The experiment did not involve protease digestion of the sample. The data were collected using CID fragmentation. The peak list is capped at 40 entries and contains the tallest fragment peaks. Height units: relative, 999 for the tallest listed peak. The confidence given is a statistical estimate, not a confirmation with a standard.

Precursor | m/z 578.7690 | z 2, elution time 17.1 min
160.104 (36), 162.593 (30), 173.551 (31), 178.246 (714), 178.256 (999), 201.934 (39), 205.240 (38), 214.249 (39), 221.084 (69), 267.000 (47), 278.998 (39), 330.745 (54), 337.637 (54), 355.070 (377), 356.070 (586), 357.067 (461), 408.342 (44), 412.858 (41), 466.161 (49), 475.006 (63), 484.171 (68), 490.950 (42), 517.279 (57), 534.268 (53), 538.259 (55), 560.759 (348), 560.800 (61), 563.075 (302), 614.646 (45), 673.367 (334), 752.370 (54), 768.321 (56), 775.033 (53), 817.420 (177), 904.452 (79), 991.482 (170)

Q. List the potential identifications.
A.
  KPYQGVGSSSM[Oxidation]: 99%

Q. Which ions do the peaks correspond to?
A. y5+ = 484.171 | y8+ = 768.321 | b4+ = 517.279 | b6+ = 673.367 | b8+ = 817.420 | b9+ = 904.452 | b10+ = 991.482 | y5-H2O+ = 466.161

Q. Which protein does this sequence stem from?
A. Vesicular integral-membrane protein VIP36 (LMAN2, Q12907), residues 62 to 72.

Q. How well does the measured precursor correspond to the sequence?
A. With a calculated m/z of 578.7688, the error comes to +0.4 ppm.

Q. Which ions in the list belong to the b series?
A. b4, b6, b8, b9 and b10.

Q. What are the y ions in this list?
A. y5 and y8.